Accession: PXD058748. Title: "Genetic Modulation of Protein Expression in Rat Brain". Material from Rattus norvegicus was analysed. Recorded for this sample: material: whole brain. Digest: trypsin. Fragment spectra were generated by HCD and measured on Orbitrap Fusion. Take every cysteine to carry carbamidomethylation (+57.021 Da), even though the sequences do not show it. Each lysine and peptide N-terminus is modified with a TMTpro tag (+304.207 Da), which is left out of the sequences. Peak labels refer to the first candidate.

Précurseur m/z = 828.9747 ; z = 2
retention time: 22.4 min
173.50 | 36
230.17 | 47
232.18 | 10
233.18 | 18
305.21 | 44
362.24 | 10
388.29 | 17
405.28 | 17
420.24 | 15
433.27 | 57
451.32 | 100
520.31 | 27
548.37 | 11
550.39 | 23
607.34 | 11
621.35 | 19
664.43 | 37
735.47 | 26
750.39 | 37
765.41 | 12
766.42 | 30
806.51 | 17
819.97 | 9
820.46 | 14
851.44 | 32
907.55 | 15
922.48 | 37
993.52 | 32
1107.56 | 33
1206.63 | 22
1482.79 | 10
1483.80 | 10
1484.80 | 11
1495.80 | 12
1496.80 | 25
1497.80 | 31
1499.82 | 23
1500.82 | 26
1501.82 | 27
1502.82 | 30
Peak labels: 451.32 y(1) +K; 550.39 y(2) +V; 664.43 y(3) +N; 735.47 y(4) +A; 806.51 y(5) +A; 907.55 y(6) +T; 433.27 b(1) +Q; 520.31 b(2) +S; 621.35 b(3) +T; 750.39 b(4) +E; 851.44 b(5) +T; 922.48 b(6) +A; 993.52 b(7) +A; 1107.56 b(8) +N; 1206.63 b(9) +V; 405.28 a(1); 819.97 precursor-H2O 2+; 820.46 precursor-NH3 2+; 305.21 intact tag
Interpretation: QSTETAANVK
Estimated confidence: very high, 99%
Modifications: only the fixed ones
Monoisotopic mass: 1655.9339 Da
Precursor mass error: +0.5 ppm
Bonds covered: 9 of 9
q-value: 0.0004
Neutral mass: 1655.935 Da